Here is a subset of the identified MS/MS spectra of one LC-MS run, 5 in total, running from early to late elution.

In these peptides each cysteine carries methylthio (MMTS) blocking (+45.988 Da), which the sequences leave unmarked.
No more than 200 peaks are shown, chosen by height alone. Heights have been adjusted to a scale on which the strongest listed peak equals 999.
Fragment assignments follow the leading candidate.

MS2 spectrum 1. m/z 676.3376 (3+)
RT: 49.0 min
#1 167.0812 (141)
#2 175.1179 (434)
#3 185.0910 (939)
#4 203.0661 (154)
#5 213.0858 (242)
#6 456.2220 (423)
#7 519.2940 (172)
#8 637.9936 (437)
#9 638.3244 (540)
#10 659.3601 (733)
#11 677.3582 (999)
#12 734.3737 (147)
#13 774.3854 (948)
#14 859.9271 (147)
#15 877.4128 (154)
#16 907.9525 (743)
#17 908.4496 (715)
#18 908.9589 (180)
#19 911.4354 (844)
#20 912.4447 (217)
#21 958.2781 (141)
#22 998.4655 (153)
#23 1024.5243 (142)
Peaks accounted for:
ion	m/z
y1+	175.1179
y5+	659.3601
y6+	774.3854
y7+	911.4354
y7++	456.2220
y8+	1024.5243
y12++	734.3737
y15++	907.9525
y16+++	637.9936
b2+	213.0858
a2+	185.0910
y16+++ M+1	638.3244
y15++ M+1	908.4496
y15++ M+2	908.9589
y7+ M+1	912.4447
Candidate sequences:
* DPPSYKDTVLHDNNQKR	0.90
Precursor error: +2.0 ppm
Share of listed intensity explained: 79%
Protein: Arrestin-related trafficking adapter 3 (ALY2, P47029)

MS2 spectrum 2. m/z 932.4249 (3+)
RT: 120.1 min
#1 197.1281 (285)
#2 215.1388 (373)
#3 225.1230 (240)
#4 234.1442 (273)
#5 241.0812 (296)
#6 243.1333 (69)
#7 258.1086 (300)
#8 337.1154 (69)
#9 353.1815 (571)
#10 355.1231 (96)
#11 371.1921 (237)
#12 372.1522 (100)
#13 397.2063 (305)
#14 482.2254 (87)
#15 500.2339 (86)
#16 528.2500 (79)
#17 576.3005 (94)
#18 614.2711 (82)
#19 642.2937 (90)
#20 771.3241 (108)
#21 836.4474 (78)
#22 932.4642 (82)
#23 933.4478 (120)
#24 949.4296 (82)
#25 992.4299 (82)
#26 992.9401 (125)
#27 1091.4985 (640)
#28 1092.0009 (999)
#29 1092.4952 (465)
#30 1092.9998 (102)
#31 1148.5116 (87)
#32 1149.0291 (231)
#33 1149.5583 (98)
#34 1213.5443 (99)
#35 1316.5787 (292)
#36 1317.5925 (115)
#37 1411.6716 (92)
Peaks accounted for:
ion	m/z
y2+	234.1442
y3+	397.2063
y4+	528.2500
y5+	642.2937
y6+	771.3241
y11+	1316.5787
y18++	1091.4985
y19++	1148.5116
b2+	243.1333
b3+	371.1921
b4+	500.2339
b5+	614.2711
b2-H2O+	225.1230
b3-H2O+	353.1815
b4-H2O+	482.2254
a2+	215.1388
int QE	258.1086
int QEN	372.1522
y18++ M+1	1092.0009
y18++ M+2	1092.4952
y18++ M+3	1092.9998
y11+ M+1	1317.5925
Candidate sequences:
* ELQENPTSFYNRPSVFDENMYSK	0.99
Precursor error: -0.6 ppm
Share of listed intensity explained: 75%
Protein: Vacuolar-sorting protein BRO1 (BRO1, P48582)

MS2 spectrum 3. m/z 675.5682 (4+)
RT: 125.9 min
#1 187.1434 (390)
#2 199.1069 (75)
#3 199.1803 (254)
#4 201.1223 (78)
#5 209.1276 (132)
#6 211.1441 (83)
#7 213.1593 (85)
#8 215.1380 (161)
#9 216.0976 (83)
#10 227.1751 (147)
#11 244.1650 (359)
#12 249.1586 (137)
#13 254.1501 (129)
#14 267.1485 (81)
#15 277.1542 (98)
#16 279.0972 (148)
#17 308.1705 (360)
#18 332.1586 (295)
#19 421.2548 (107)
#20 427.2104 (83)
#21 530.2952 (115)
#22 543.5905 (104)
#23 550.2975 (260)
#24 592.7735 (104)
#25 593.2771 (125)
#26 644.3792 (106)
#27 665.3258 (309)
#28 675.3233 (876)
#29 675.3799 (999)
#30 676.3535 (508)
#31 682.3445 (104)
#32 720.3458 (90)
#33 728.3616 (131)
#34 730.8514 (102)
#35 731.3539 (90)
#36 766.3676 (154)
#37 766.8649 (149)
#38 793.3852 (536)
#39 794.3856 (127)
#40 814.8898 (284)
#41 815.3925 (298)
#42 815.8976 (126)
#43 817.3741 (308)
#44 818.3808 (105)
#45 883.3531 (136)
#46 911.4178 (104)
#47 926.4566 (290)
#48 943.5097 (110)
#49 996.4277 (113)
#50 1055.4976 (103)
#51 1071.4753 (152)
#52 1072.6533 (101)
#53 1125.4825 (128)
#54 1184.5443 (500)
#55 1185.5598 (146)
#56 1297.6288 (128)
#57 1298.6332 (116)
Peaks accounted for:
ion	m/z
y7+	926.4566
y8+	1055.4976
y9+	1184.5443
y9++	592.7735
y10+	1297.6288
y11++	730.8514
y12++	766.3676
y13++	814.8898
y13+++	543.5905
b3+	308.1705
b4+	421.2548
b5+	550.2975
b6+	665.3258
b7+	793.3852
b9+	1071.4753
int YI-CO	249.1586
int YI	277.1542
int YD	279.0972
int PAY	332.1586
y9++ M+1	593.2771
y11++ M+1	731.3539
y12++ M+1	766.8649
b7+ M+1	794.3856
y13++ M+1	815.3925
y13++ M+2	815.8976
y10+ M+1	1298.6332
Candidate sequences:
* GLHLEDQYDPAYIEENHSNWLR	0.99
Precursor error: +0.9 ppm
Share of listed intensity explained: 45%
Protein: Outer spore wall protein 7 (OSW7, P43611)

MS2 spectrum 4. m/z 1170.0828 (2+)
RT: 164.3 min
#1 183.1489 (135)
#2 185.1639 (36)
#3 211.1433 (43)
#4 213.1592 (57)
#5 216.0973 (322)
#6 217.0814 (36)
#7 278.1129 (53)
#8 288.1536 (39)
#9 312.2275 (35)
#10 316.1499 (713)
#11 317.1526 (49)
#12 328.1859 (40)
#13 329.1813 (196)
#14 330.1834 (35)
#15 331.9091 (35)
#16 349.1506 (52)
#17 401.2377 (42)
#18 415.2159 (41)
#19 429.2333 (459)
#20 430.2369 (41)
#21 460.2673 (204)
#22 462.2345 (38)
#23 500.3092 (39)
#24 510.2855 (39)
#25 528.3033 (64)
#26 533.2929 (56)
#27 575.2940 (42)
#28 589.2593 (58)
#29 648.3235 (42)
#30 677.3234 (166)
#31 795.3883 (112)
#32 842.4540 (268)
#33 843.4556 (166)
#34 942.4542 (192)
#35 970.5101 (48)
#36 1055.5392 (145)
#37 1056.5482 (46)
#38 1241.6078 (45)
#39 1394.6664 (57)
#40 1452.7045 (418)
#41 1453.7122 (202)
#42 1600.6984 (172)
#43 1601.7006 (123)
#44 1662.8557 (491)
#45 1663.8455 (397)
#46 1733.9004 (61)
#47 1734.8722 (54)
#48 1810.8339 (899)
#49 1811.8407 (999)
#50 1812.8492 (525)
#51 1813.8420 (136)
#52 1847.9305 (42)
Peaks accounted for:
ion	m/z
y5+	533.2929
y6+	648.3235
y7+	795.3883
y8+	942.4542
y9+	1055.5392
y10+	1241.6078
y12+	1452.7045
y14+	1662.8557
y15+	1733.9004
y16+	1847.9305
b2+	216.0973
b3+	329.1813
b6+	677.3234
y4-NH3+	429.2333
b5-NH3+	589.2593
int PL-CO	183.1489
int PL	211.1433
int YN	278.1129
int YNA	349.1506
int LYNA	462.2345
b3+ M+1	330.1834
y4-NH3+ M+1	430.2369
y9+ M+1	1056.5482
y12+ M+1	1453.7122
y14+ M+1	1663.8455
Candidate sequences:
* SQLYNAPLPNWLFFDSGELK	0.90
Precursor error: -5.3 ppm
Share of listed intensity explained: 44%
Protein: Axial budding pattern protein 2 (AXL2, P38928)

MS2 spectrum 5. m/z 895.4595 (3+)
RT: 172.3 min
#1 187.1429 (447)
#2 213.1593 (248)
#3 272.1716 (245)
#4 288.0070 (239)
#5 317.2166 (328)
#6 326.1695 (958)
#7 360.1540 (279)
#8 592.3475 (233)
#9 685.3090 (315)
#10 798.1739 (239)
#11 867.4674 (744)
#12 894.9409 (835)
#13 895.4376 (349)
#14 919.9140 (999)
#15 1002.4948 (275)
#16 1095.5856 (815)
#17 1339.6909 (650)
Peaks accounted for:
ion	m/z
y3+	317.2166
y5+	592.3475
y7+	867.4674
y9+	1095.5856
y11+	1339.6909
b2+	213.1593
b9-H2O+	1002.4948
int EVP	326.1695
int DPF	360.1540
Candidate sequences:
* VLYMSPTEVPLDPFDIFQFQGLK	0.90
Precursor error: -1.5 ppm
Share of listed intensity explained: 55%
Protein: Killer toxin-resistance protein 5 (KRE5, P22023)

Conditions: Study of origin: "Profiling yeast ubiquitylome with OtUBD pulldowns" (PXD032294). Source species: Saccharomyces cerevisiae. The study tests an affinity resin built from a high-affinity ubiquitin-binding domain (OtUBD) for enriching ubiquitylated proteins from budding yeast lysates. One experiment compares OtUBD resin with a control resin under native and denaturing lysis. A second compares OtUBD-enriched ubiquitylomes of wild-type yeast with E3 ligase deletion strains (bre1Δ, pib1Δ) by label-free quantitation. Sample conditions: material: whole cell lysate, affinity pulldown eluate; medium: YPD; time: mid-exponential phase. Protease for the digest: trypsin. Tandem mass spectra were obtained on Q Exactive.